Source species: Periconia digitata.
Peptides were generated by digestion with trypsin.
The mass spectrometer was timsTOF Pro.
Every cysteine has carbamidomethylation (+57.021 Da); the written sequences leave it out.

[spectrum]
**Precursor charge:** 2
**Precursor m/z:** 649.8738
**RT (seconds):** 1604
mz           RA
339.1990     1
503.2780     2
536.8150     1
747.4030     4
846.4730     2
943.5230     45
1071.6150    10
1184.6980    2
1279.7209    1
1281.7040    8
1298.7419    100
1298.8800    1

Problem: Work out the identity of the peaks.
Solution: b3-NH3 (339.20) | y5 (503.28) | y7 (747.40) | y8 (846.47) | y9 (943.52) | y10 (1071.62) | y11 (1184.70) | precursor (1298.74)

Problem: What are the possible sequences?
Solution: NLKPVLMELGGK (99%)

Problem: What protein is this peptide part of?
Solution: Aldehyde dehydrogenase domain-containing protein (PDIGIT_LOCUS7924, A0A9W4UF56), residues 245 to 256.

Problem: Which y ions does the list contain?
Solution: y5, y7, y8, y9, y10 and y11.

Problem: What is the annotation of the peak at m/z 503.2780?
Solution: The signal at m/z 503.2780 is annotated y5: the last 5 residues (ELGGK), charge 1+.